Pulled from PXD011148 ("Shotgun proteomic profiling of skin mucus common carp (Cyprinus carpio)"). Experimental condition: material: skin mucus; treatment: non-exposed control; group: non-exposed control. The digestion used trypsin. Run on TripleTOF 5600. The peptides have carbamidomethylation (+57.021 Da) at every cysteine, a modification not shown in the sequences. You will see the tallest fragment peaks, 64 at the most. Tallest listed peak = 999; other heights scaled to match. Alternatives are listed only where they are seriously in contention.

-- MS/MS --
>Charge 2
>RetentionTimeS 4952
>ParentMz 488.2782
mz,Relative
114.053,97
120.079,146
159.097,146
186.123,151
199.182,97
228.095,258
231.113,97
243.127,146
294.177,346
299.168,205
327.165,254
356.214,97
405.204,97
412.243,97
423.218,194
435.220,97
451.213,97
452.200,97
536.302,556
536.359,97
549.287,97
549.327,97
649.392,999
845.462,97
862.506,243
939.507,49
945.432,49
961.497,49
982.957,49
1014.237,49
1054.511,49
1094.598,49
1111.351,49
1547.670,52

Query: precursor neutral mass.
From (m/z − 1.00728) × 2 we get 974.542 Da.

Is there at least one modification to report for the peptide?
Reportable modification: yes; acetylation on the N-terminus.

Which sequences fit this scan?
[Acetyl]-ANVLLEFK
Confidence: confident

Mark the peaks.
114.053 → b1
120.079 → imm F
228.095 → b2
294.177 → y2
299.168 → a3
327.165 → b3
356.214 → int(LLE)
405.204 → y3-H2O
423.218 → y3
536.302 → y4
649.392 → y5
845.462 → y7-NH3
862.506 → y7

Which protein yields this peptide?
Aminopeptidase like 1 (A0A8C2B1D8), residues 24 to 31; number of other genes with the same peptide: 10.